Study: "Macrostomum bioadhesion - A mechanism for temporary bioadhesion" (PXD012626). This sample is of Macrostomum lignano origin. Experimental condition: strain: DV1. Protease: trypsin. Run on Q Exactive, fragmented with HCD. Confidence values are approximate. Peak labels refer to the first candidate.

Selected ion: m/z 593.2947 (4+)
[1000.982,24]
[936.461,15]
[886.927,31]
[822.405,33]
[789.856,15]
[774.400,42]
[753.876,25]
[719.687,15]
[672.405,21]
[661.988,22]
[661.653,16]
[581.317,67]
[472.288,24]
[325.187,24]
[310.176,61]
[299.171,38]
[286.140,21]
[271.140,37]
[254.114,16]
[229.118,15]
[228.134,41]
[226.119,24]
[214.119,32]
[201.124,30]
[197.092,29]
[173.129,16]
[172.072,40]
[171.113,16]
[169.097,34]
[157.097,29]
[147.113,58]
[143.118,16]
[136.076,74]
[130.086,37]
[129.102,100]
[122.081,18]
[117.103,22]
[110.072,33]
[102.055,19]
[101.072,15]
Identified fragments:
  147.113 y1
  310.176 y2
  581.317 y9++
  753.876 y12++
  822.405 y13++
  886.927 y14++
  936.461 y15++
  1000.982 y16++
  719.687 y18+++
  214.119 b2
  271.140 b3
  129.102 y1-H2O
  130.086 y1-NH3
  197.092 b2-NH3
  254.114 b3-NH3
  157.097 internal GV
  172.072 internal NG
  201.124 internal VE-CO
  228.134 internal VQ
  229.118 internal VE
  286.140 internal GVE
  101.072 Imm-Q
  102.055 Imm-E
  110.072 Imm-H
  136.076 Imm-Y
Peptide: VNGVEVEHSEEPREEVQIYK 0.99
PTMs: none
Elemental formula: C102H160N28O37
Theoretical neutral mass: 2369.1499 Da
Mass error: -0.1 ppm
Share of listed intensity explained: 72%
Neutral mass: 2369.150 Da
Order taken from the database: V1-N2, S9-E11, P12-I18